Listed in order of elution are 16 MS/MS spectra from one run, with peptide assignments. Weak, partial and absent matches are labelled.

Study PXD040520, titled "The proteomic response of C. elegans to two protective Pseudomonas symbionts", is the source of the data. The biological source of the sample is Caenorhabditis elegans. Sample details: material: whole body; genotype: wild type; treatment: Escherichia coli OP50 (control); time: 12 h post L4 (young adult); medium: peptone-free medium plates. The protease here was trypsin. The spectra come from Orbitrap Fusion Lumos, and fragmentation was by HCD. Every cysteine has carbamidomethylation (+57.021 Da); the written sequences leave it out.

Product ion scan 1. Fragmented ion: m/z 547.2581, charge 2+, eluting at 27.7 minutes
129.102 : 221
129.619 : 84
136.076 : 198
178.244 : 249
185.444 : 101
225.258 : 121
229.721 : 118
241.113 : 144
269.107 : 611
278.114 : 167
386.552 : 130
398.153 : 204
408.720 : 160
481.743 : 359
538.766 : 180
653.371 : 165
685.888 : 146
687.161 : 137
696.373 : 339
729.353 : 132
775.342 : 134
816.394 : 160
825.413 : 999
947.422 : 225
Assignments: 825.41 = y7 | 269.11 = b2 | 481.74 = y8++ | 696.37 = y6 | 398.15 = b3 | 136.08 = immonium Y | 241.11 = a2
ID: MHESGTIYR (confidence 0.90)
Formula: C46H72N14O15S
Mass error: -0.5 ppm
Bond coverage: 3 of 8
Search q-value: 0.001
Residues the ladder does not order: S4-R9

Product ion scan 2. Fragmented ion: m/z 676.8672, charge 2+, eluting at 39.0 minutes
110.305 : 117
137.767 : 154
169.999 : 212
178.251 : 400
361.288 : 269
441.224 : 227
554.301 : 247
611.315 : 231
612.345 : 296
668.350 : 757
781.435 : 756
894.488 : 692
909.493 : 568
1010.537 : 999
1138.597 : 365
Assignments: 1010.54 = y8 | 668.35 = y5 | 781.44 = y6 | 909.49 = y7 | 1138.60 = y9 | 554.30 = b5-H2O | 611.32 = y10-H2O++ | 441.22 = y3
ID: LTQTQLQVHER (confidence 0.99)
Formula: C57H97N19O19
Mass error: -0.7 ppm
Bond coverage: 6 of 10
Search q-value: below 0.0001
Residues the ladder does not order: L1-T2, Q7-V8, H9-R11

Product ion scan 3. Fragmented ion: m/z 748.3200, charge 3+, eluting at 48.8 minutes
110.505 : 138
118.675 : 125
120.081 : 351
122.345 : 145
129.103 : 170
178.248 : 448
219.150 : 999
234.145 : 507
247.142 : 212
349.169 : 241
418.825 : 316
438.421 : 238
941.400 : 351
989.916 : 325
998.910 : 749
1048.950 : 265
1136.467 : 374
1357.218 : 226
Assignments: 219.15 = a2 | 998.91 = y18++ | 234.15 = y2 | 1136.47 = y10 | 941.40 = y17++ | 120.08 = immonium F | 989.92 = y18-H2O++ | 349.17 = y3 | 247.14 = b2 | 129.10 = y1-H2O
ID: FVDNEGETSKDAEVEDEDSK (confidence 0.90)
Formula: C91H139N23O43
Mass error: -0.7 ppm
Bond coverage: 5 of 19
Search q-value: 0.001
Residues the ladder does not order: F1-V2, N4-K10, D11-E17, S19-K20

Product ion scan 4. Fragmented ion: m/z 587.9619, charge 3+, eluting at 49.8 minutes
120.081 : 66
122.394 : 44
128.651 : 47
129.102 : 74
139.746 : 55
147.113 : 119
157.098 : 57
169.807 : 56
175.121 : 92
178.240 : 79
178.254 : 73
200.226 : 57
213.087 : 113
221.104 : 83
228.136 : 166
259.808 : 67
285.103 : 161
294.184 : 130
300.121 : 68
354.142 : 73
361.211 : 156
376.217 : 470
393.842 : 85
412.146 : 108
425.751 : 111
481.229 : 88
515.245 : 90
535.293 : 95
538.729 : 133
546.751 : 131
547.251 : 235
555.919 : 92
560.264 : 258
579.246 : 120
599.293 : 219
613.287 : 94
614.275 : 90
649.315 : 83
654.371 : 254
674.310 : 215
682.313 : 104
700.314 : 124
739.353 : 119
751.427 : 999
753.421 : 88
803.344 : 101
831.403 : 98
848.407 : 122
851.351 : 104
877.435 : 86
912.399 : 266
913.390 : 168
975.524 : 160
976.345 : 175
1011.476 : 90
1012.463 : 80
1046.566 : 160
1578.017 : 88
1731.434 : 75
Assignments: 751.43 = y7 | 376.22 = y7++ | 912.40 = b8 | 654.37 = y6 | 285.10 = b2 | 700.31 = b6 | 425.75 = y8++ | 682.31 = b6-H2O | 613.29 = b5 | 175.12 = y1 | 1011.48 = b9 | 481.23 = b4-H2O | 221.10 = b2-CH4SO | 300.12 = int. SPD
ID: M[+15.9949]HTINSPDVPSAHAIR (confidence 0.90)
Formula: C74H120N24O24S
Mass error: +0.6 ppm
Bond coverage: 7 of 15
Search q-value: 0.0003
Residues the ladder does not order: M1-H2, T3-N5, P7-D8, S11-I15

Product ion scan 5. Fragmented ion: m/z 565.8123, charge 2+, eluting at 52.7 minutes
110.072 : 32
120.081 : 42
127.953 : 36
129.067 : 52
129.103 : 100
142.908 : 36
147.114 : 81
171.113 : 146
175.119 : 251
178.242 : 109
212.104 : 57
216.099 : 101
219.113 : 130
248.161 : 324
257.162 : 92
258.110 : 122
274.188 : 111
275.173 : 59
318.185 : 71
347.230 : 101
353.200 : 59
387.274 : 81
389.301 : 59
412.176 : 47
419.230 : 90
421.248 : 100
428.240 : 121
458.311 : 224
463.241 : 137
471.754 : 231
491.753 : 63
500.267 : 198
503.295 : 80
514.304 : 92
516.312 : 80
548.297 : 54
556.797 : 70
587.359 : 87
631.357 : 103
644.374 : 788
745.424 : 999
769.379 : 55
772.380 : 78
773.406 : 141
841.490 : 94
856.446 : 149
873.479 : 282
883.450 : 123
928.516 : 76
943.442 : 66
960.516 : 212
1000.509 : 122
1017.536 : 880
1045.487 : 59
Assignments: 745.42 = y7 | 1017.54 = y10 | 644.37 = y6 | 873.48 = y8 | 175.12 = y1 | 471.75 = y9-H2O++ | 458.31 = y4 | 960.52 = y9 | 500.27 = y10-H2O++ | 856.45 = y8-NH3 | 171.11 = b2 | 258.11 = int. GEA | 1000.51 = y10-NH3 | 428.24 = y8-H2O++ | 274.19 = y2 | 216.10 = int. SQ | 257.16 = y2-NH3 | 587.36 = y5 | 387.27 = y3
ID: IGSQTGEALVR (confidence 0.99)
Formula: C47H83N15O17
Mass error: +0.8 ppm
Bond coverage: 10 of 10
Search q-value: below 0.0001
Residues the ladder does not order: none

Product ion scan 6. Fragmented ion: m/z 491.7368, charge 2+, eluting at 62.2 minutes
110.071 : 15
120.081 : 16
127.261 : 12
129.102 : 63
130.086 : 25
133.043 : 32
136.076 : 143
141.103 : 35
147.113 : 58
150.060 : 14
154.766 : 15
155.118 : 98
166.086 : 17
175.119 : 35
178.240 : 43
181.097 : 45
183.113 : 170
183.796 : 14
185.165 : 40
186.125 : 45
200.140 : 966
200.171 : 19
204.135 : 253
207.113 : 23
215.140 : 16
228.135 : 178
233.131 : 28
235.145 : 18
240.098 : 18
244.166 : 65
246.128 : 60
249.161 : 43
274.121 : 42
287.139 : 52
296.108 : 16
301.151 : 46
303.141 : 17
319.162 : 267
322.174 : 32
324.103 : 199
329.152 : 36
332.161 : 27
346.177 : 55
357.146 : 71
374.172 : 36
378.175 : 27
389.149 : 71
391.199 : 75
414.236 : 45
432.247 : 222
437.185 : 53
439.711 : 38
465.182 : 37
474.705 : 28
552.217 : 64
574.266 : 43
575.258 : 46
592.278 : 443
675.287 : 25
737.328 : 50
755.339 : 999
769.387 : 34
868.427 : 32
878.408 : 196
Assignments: 755.34 = y6 | 200.14 = a2 | 592.28 = y5 | 319.16 = y3 | 204.14 = y2 | 432.25 = y4 | 324.10 = int. YC | 228.14 = b2 | 136.08 = immonium Y | 391.20 = b3 | 389.15 = int. CID | 552.22 = int. YCID | 129.10 = y1-H2O | 246.13 = int. CI-CO | 147.11 = y1 | 437.19 = int. LYC | 737.33 = y6-H2O | 575.26 = y5-NH3 | 301.15 = y3-H2O | 186.13 = y2-H2O | 414.24 = y4-H2O | 574.27 = y5-H2O | 274.12 = int. CI | 374.17 = b3-NH3 | 133.04 = immonium C(cam) | 868.43 = y7 | 378.18 = y6++ | 130.09 = y1-NH3 | 296.11 = int. YC-CO
ID: NLYCIDGK (confidence 0.99)
Formula: C42H67N11O14S
Mass error: +0.1 ppm
Bond coverage: 7 of 7
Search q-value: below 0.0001
Residues the ladder does not order: none

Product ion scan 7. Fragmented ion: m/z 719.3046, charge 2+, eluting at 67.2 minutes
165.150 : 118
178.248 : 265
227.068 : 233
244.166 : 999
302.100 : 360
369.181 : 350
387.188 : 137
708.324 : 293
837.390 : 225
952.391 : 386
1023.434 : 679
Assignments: 244.17 = y2 | 1023.43 = y9 | 952.39 = y8 | 302.10 = b3 | 708.32 = y6 | 227.07 = b2-H2O
ID: EDGLADEGEYDPK (confidence 0.90)
Formula: C60H88N14O27
Mass error: +0.2 ppm
Bond coverage: 5 of 12
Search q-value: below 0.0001
Residues the ladder does not order: E1-G3, D6-E7, G8-D11, P12-K13

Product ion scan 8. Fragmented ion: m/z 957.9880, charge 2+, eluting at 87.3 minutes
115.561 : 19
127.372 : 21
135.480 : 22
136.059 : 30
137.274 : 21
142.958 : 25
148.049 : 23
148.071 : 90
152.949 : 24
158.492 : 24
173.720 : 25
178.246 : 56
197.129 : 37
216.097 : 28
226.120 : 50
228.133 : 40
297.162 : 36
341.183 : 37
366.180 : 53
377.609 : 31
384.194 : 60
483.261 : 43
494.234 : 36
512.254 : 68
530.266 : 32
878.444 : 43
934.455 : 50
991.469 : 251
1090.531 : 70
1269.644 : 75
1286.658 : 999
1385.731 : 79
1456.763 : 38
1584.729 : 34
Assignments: 1286.66 = y12 | 991.47 = y9 | 1385.73 = y13 | 1269.64 = y12-NH3 | 1090.53 = y10 | 512.25 = b6-H2O | 934.46 = y8 | 226.12 = b3-H2O | 1456.76 = y14 | 341.18 = int. VGPS | 197.13 = int. VP | 530.27 = b6
ID: GSVQSAVPVVGPSVTCQSR (confidence 0.90)
Formula: C79H135N25O28S
Mass error: -0.8 ppm
Bond coverage: 6 of 18
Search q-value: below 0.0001
Residues the ladder does not order: G1-S5, P8-V9, P12-R19

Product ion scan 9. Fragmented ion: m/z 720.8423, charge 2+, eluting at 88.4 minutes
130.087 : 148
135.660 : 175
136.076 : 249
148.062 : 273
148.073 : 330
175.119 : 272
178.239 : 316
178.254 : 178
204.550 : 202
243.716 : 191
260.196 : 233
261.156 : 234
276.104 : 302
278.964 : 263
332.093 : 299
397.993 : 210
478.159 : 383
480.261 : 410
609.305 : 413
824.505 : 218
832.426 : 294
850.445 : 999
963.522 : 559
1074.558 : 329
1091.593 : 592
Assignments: 850.45 = y7 | 1091.59 = y9 | 963.52 = y8 | 609.31 = y5 | 480.26 = y4 | 478.16 = b4 | 1074.56 = y9-NH3 | 276.10 = int. M[+15.9949]Q | 332.09 = b3-H2O | 832.43 = y7-H2O | 175.12 = y1 | 136.08 = immonium Y
ID: DSM[+15.9949]QLQLEAAYR (confidence 0.99)
Formula: C60H97N17O22S
Mass error: -1.0 ppm
Bond coverage: 6 of 11
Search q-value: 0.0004
Residues the ladder does not order: D1-M3, Q6-L7, A9-Y11

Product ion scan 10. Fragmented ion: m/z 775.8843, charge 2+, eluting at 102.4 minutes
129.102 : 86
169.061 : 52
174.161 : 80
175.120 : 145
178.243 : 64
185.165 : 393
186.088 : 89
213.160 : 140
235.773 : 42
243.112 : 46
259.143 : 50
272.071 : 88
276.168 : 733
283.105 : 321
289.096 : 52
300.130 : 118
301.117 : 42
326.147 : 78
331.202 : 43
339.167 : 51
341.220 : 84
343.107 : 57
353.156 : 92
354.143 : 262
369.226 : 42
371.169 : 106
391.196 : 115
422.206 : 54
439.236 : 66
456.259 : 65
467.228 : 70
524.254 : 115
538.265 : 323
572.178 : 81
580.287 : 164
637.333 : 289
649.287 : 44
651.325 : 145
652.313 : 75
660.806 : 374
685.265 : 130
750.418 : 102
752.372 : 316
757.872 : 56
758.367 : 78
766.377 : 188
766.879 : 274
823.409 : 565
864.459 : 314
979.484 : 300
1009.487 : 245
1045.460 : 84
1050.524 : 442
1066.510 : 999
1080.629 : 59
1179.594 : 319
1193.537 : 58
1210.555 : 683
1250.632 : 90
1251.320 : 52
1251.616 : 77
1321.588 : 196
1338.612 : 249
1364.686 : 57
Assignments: 276.17 = y2 | 1210.56 = y10 | 1050.52 = y9 | 185.17 = a2 | 660.81 = y11-H2O++ | 538.27 = y4 | 864.46 = y7 | 979.48 = y8 | 637.33 = y5 | 766.88 = parent-H2O++ | 1338.61 = y11 | 1321.59 = y11-NH3 | 175.12 = y1 | 213.16 = b2 | 391.20 = y3 | 750.42 = y6 | 341.22 = b3 | 1193.54 = y10-NH3 | 289.10 = int. QC | 259.14 = y2-NH3 | 301.12 = int. ADN
ID: VIQCADNLVFDTR (confidence 0.99)
Formula: C66H107N19O22S
Mass error: -1.2 ppm
Bond coverage: 11 of 12
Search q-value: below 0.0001
Residues the ladder does not order: V1-I2

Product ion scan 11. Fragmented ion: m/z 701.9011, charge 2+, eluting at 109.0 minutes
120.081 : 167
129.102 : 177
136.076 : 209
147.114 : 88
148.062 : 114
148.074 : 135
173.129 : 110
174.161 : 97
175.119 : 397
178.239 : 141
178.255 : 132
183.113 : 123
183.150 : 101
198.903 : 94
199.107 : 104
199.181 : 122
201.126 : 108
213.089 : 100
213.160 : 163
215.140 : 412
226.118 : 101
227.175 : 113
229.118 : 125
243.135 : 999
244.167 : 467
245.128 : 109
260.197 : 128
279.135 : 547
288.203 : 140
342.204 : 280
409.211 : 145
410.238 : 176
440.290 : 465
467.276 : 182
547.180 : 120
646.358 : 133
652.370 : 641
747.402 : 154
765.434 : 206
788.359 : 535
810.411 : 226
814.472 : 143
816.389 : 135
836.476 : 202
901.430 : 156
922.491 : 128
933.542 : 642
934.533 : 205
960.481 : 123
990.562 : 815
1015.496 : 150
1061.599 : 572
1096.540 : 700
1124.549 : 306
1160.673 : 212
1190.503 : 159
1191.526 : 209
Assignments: 243.14 = b2 | 990.56 = y10 | 933.54 = y9 | 652.37 = y6 | 1061.60 = y11 | 244.17 = y2 | 440.29 = y4 | 215.14 = a2 | 342.20 = b3 | 1160.67 = y12 | 467.28 = y9++ | 129.10 = y1-H2O | 410.24 = y8-NH3++ | 409.21 = int. PDPV | 229.12 = int. EV | 201.13 = int. EV-CO | 226.12 = int. AGP | 213.09 = int. PD | 147.11 = y1
ID: LEVAGPALPDPVPK (confidence 0.99)
Formula: C65H107N15O19
Mass error: +0.6 ppm
Bond coverage: 8 of 13
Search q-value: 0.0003
Residues the ladder does not order: L1-E2, P6-L8, P9-D10, P11-V12

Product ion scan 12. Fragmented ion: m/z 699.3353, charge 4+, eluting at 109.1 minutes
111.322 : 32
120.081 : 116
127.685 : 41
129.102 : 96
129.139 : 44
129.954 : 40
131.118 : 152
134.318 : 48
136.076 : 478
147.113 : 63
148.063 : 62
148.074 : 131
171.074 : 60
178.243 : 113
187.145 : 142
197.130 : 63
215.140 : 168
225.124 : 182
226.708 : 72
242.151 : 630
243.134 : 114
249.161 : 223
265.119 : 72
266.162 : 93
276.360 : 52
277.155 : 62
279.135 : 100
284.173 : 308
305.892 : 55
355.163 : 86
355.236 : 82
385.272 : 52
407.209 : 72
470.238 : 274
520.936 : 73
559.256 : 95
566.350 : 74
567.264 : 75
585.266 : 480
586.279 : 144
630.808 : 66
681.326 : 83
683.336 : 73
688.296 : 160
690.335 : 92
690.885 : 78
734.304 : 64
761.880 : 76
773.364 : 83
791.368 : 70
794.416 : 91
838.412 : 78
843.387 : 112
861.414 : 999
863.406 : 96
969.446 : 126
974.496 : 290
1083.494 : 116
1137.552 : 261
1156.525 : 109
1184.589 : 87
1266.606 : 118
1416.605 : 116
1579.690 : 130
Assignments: 861.41 = y7 | 242.15 = b2 | 585.27 = y5 | 136.08 = immonium Y | 284.17 = y2 | 974.50 = y8 | 470.24 = y4 | 1137.55 = y9 | 249.16 = int. YI-CO | 225.12 = b2-NH3 | 215.14 = int. LE-CO | 688.30 = int. PEQGFE | 1266.61 = y10 | 120.08 = immonium F | 243.13 = int. LE | 129.10 = y1-H2O | 559.26 = int. PEQGF | 266.16 = y2-H2O | 355.16 = int. PEQ | 681.33 = y6-NH3 | 355.24 = b3 | 791.37 = y13-NH3++ | 147.11 = y1 | 277.16 = int. YI
ID: LQLENEDKPEQGFEYIYIDGEHK (confidence 0.90)
Formula: C125H184N30O43
Mass error: -0.5 ppm
Bond coverage: 10 of 22
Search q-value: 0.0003
Residues the ladder does not order: L1-Q2, E4-F13, Y17-I18, G20-E21

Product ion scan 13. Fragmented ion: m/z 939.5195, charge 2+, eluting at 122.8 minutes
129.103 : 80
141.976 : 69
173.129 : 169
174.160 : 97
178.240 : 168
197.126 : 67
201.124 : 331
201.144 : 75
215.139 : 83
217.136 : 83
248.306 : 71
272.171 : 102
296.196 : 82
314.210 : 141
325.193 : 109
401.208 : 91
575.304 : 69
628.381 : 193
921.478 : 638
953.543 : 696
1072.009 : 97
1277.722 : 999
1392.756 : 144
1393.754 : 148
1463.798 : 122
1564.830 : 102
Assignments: 1277.72 = y12 | 953.54 = y9 | 201.12 = b2 | 628.38 = y6 | 173.13 = a2 | 1393.75 = y13 isotope | 1392.76 = y13 | 314.21 = b3 | 1463.80 = y14 | 1564.83 = y15 | 272.17 = y2 | 215.14 = int. IT | 296.20 = b3-H2O
ID: TVITADPNLPIDTVGVPR (confidence 0.90)
Formula: C83H140N22O27
Mass error: -0.7 ppm
Bond coverage: 8 of 17
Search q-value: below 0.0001
Residues the ladder does not order: T1-V2, P7-L9, P10-D12, T13-V16, P17-R18

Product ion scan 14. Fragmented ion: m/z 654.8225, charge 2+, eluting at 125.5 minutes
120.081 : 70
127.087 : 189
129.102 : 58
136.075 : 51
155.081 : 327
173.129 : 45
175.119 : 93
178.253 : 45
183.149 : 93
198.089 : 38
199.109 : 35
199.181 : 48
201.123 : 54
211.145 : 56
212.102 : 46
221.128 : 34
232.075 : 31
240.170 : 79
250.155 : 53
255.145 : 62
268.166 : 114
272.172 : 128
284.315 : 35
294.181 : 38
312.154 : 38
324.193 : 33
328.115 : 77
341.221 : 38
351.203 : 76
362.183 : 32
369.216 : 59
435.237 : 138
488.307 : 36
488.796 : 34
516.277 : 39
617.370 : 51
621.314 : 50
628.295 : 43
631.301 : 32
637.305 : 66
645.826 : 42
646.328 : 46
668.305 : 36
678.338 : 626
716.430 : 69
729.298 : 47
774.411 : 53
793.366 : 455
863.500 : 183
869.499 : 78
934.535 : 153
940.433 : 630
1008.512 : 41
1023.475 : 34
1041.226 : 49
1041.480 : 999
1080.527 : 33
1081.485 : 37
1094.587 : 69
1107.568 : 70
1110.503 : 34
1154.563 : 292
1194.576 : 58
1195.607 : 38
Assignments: 1041.48 = y8 | 940.43 = y7 | 678.34 = y5 | 793.37 = y6 | 155.08 = b2 | 1154.56 = y9 | 127.09 = a2 | 435.24 = y3 | 272.17 = y2 | 268.17 = b3 | 175.12 = y1 | 183.15 = int. PL-CO | 240.17 = a3 | 351.20 = b4-H2O | 120.08 = immonium F | 255.15 = y2-NH3 | 369.22 = b4 | 211.15 = int. PL | 250.16 = b3-H2O | 136.08 = immonium Y | 621.31 = y4 | 516.28 = b5 | 341.22 = a4 | 1023.48 = y8-H2O
ID: GPLTFDGWYPR (confidence 0.99)
Formula: C63H85N15O16
Mass error: +0.4 ppm
Bond coverage: 9 of 10
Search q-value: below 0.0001
Residues the ladder does not order: G1-P2

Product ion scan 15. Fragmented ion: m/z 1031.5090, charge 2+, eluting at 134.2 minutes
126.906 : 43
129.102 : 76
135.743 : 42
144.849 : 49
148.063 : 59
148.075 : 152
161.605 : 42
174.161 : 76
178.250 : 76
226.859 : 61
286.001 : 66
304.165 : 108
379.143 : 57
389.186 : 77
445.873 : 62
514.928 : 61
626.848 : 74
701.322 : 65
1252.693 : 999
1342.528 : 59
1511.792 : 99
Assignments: 1252.69 = y12 | 304.17 = y2 | 1511.79 = y14 | 626.85 = y12++ | 379.14 = int. ACF
ID: TACFACVPPLVVASGIDER (confidence 0.60)

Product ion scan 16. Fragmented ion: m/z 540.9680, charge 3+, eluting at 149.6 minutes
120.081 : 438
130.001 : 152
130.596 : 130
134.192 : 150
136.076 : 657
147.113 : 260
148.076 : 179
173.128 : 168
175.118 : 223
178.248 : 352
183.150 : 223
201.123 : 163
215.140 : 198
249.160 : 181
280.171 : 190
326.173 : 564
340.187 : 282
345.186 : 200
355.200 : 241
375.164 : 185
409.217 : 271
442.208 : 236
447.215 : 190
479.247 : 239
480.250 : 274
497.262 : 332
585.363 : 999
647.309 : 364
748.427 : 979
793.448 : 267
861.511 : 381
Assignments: 585.36 = y5 | 748.43 = y6 | 136.08 = immonium Y | 326.17 = int. PID | 120.08 = immonium F | 861.51 = y7 | 647.31 = b6 | 340.19 = int. PEL | 147.11 = y1
ID: FSSPIDIIYPELVK (confidence 0.90)
Formula: C78H121N15O22
Mass error: +0.7 ppm
Bond coverage: 5 of 13
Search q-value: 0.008
Residues the ladder does not order: F1-D6, P10-V13